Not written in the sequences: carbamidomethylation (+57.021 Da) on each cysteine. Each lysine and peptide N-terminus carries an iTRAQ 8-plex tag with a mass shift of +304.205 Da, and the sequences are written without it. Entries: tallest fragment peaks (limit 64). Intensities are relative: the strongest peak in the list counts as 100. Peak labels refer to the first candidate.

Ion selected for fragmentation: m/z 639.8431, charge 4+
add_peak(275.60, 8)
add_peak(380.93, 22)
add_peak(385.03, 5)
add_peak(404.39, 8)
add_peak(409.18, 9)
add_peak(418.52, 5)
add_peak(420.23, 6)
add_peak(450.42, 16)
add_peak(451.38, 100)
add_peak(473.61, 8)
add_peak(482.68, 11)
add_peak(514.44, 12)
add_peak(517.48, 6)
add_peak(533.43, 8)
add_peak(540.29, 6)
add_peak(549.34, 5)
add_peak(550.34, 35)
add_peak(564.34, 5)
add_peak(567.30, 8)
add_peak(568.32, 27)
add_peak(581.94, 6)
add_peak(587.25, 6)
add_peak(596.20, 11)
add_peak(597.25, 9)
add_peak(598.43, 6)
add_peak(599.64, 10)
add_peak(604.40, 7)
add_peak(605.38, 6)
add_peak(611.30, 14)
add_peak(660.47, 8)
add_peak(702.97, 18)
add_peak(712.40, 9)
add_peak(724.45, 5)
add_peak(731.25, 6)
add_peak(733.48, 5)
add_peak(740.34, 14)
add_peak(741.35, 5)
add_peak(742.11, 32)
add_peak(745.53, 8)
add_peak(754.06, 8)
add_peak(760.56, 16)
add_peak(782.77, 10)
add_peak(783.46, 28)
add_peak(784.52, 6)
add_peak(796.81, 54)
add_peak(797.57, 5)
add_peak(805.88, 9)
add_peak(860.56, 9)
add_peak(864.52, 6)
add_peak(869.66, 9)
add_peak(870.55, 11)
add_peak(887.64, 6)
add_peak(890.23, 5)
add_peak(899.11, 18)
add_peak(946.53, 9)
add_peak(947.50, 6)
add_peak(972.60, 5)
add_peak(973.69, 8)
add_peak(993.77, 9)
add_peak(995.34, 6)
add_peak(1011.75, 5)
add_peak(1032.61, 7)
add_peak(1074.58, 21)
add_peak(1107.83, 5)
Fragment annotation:
  380.93 y4^2
  451.38 y1
  533.43 y2-NH3
  550.34 y2
  660.47 y9^2
  712.40 b3
  740.34 b9^2
  742.11 y10^2
  760.56 y4
  783.46 b4
  784.52 b4 iso1
  796.81 b10^2
  805.88 y11^2
  870.55 b11^2
  887.64 y12^2
  899.11 b12^2
  946.53 b5
  1074.58 b6
ID: YEDAYQYQNIFGPLVK
Match probability: 99%
Calculated mass: 2555.3521 Da
Matched intensity: 52%
Cleavages seen: 11 of 15
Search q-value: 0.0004
Source protein: Regulator of nonsense transcripts 1 (Upf1, A0A0U1RS25)
Order taken from the database: Y1-D3, Q8-N9, P13-L14

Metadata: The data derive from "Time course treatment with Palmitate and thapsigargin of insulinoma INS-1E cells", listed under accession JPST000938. The material is from Rattus rattus. Experimental condition: material: INS-1E insulinoma cells; strain: INS-1E. Proteins were cut into peptides with trypsin. Measured on LTQ Orbitrap Velos (CID). Fragment masses are of low resolution, good to about 0.5 m/z.